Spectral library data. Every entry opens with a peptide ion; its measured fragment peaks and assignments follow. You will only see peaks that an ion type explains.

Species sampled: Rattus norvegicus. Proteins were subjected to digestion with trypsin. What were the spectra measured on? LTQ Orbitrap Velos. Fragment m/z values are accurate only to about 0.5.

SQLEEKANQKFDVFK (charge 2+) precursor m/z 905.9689
1025.61 [97] = y8
1026.67 [47] = y8 iso1
1028.55 [58] = b9
1096.66 [100] = y9
1156.65 [52] = b10
1285.67 [39] = b11-H2O
1418.74 [46] = b12
Posterior probability: 99%